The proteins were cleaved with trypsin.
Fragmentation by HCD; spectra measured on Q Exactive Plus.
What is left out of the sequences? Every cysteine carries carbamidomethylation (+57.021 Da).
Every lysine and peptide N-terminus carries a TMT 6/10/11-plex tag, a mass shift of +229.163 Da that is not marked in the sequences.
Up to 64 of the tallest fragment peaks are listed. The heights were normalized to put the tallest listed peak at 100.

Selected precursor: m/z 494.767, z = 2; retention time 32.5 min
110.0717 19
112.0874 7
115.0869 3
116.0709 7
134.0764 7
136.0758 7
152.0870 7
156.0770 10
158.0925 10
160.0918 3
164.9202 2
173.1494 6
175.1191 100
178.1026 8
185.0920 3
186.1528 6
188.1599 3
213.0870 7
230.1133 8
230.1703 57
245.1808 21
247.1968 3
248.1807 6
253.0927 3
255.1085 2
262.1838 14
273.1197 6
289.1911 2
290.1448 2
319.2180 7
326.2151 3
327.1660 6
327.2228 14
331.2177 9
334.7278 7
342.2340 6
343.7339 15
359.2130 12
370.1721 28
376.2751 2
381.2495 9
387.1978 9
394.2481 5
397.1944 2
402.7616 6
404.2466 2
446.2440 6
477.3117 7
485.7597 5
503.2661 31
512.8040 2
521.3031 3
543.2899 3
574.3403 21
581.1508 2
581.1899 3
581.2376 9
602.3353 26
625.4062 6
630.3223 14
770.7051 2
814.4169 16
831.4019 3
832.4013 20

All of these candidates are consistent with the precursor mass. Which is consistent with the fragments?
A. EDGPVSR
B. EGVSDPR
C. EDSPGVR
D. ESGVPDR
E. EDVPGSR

D, that is, ESGVPDR.

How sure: confident, 99%
What each peak is:
R-NH3 immonium: 112.09
y1-NH3: 158.09
y1: 175.12
internal PD-CO: 185.09
internal PD: 213.09
cleaved tag: 230.17
y2-NH3: 273.12
y2: 290.14
a1: 331.22
b1: 359.21
y3-NH3: 370.17
y3: 387.20
b2: 446.24
parent-H2O^2: 485.76
b3: 503.27
y5: 543.29
a4: 574.34
b4: 602.34
y6: 630.32
b6: 814.42